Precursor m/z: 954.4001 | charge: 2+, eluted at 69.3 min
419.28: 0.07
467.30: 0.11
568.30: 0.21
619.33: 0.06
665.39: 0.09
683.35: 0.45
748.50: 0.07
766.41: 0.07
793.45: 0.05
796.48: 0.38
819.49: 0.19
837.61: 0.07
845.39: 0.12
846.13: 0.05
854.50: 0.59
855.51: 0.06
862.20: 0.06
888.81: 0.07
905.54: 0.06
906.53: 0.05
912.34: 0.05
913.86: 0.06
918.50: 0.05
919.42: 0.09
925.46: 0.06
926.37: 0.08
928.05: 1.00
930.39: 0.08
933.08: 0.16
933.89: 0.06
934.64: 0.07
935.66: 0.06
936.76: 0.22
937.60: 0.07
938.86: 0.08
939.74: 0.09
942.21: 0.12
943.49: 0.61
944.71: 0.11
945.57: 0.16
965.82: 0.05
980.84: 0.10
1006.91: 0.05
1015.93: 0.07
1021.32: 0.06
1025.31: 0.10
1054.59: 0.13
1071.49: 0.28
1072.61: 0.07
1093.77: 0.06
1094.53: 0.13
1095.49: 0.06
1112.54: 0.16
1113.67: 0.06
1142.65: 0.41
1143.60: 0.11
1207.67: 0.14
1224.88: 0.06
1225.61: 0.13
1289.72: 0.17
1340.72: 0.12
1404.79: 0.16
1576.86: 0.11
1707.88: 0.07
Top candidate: TVMD[+57.0215]DFAQFLDTC[+57.0215]C[+57.0215]K
Confidence: more likely than not, 65%
Could also be: TVMDD[+57.0215]FAQFLDTC[+57.0215]C[+57.0215]K - less likely, 15%; TVM[+57.0215]DDFAQFLDTC[+57.0215]C[+57.0215]K - less likely, 5%
Source protein: Albumin (Alb, P07724) | Taxon: Mus musculus | Neutral mass: 1906.786 Da
Fragment matches, taking the likeliest candidate: {"y3+": 467.30, "y4+": 568.30, "b5+": 619.33, "y5-H2O+": 665.39, "y5+": 683.35, "b6-H2O+": 748.50, "b6+": 766.41, "y6+": 796.48, "b7-H2O+": 819.49, "b7+": 837.61, "y13++": 854.50, "y7-H2O+": 925.46, "y7+": 943.49, "precursor-H2O++": 945.57, "y8-NH3+": 1054.59, "y8+": 1071.49, "y8+ isotope": 1072.61, "b9-H2O+": 1094.53, "b9+": 1112.54, "b9+ isotope": 1113.67, "y9+": 1142.65, "y9+ isotope": 1143.60, "b10-H2O+": 1207.67, "b10+": 1225.61, "y10+": 1289.72, "b11+": 1340.72, "y11+": 1404.79, "y12+": 1576.86, "y13+": 1707.88}

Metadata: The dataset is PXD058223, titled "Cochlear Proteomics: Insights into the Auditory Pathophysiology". This sample is of Mus musculus origin. Cochlear proteomes of adult mice with normal hearing and with noise-induced hearing loss (after 130 dB SPL white noise) were compared, with neonatal mice as a third group. The aim was to find proteins and pathways linked to hearing loss and regeneration. The sample: strain: BALB/c; material: cochlea. Protease used: trypsin. MS2 spectra: CID, acquired on LTQ Orbitrap Velos. The fragment scans are low resolution (about ±0.5 m/z).